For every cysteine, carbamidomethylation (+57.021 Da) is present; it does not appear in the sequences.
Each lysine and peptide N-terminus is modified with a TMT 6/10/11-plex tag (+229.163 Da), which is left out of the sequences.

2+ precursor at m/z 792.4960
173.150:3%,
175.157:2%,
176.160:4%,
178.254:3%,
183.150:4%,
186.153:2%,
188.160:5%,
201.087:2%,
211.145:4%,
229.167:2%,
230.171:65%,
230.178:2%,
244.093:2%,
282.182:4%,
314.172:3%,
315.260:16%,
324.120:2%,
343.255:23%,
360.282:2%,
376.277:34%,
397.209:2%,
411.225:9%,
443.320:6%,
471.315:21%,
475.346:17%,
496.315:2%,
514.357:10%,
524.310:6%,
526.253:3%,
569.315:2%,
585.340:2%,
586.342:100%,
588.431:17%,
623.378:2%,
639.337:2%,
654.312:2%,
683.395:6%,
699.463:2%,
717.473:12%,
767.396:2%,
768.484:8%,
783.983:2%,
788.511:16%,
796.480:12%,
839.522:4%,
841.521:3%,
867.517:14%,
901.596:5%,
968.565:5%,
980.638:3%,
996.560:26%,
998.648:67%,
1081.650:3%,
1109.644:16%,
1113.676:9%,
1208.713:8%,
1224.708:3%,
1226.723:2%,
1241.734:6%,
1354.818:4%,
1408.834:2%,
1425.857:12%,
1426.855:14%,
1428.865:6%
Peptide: LQDPLAELVK, 99%
Mods: only the fixed ones
Share of listed intensity explained: 86%
Cleavages seen: 9 of 9
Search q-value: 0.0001
Source protein: RNA binding S1 domain protein (Dhaf_1388, B8G2C6)
Location: 436-445
Residues whose order the peaks leave open: none
Explained peaks: 376.277 y1+, 475.346 y2+, 588.431 y3+, 717.473 y4+, 788.511 y5+, 901.596 y6+, 998.648 y7+, 1113.676 y8+, 1241.734 y9+, 343.255 b1+, 471.315 b2+, 586.342 b3+, 683.395 b4+, 796.480 b5+, 867.517 b6+, 996.560 b7+, 1109.644 b8+, 1208.713 b9+, 699.463 y4-H2O+, 980.638 y7-H2O+, 1224.708 y9-NH3+, 569.315 b3-NH3+, 315.260 a1+, 443.320 a2+, 768.484 a5+, 839.522 a6+, 968.565 a7+, 1081.650 a8+, 783.983 prec-NH3++, 183.150 int PL-CO, 201.087 int AE, 211.145 int PL, 244.093 int QD, 282.182 int PLA, 314.172 int LAE, 397.209 int DPLA, 411.225 int PLAE, 524.310 int PLAEL, 623.378 int PLAELV, 230.171 tag ion

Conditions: The sample comes from Desulfitobacterium hafniense DCB-2. Experimental condition: strain: DCB-2; material: cells; extract: OFF-Gel peptide fraction; fraction: 01. Proteolysis: trypsin. Run on Orbitrap Fusion Lumos, fragmented with HCD.